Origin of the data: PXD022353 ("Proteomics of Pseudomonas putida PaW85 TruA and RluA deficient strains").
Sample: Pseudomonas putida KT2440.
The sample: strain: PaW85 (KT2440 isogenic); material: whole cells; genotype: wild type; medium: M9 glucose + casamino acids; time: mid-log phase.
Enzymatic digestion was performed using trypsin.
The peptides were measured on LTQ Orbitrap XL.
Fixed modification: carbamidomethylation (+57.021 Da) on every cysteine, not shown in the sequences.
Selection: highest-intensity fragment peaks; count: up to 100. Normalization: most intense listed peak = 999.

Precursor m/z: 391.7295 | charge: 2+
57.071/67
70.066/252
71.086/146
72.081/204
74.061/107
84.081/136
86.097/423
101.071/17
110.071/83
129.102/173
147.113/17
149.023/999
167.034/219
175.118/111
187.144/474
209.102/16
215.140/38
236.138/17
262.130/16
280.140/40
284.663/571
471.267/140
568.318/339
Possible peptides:
#1 TLPPQAR (0.80)
Neutral mass: 781.444 Da
Ion assignments:
70.07: imm(P)
74.06: a1
86.10: imm(L/I)
101.07: imm(Q)
175.12: y1
187.14: a2
215.14: b2
236.14: y4++
284.66: y5++
471.27: y4
568.32: y5